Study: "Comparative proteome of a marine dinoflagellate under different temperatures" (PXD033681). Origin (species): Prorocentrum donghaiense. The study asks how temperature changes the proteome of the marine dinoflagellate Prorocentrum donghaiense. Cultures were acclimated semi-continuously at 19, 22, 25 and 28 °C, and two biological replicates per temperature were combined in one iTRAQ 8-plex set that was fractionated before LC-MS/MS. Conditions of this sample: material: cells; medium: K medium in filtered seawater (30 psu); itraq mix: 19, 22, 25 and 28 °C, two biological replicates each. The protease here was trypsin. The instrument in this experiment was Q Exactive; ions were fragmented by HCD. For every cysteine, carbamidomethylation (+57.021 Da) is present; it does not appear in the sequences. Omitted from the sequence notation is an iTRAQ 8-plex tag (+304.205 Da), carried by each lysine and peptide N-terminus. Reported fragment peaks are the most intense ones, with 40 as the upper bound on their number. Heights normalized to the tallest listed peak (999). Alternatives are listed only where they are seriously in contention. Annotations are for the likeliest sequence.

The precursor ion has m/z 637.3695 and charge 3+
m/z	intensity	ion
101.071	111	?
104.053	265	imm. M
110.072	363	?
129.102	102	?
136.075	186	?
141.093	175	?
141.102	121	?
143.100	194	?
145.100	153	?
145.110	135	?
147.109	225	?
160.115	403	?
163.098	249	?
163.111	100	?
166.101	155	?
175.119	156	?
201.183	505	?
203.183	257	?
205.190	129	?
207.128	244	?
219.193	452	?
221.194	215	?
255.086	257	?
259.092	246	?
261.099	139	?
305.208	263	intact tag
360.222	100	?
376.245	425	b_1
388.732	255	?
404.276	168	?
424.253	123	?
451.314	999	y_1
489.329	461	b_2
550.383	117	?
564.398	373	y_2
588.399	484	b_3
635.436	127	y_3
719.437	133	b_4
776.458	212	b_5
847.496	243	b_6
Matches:
1. AIVMGAAADGNALK [confident, 99%]
Molecular formula: C69[13C]14H144N22[15N]2O24S | Explained intensity: 40% | Cleavages seen: 9 of 13 | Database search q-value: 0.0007 | Protein match: Peridinin-chlorophyll a-binding protein (PCP, A0A2U8YM09) | Position in protein: 263-276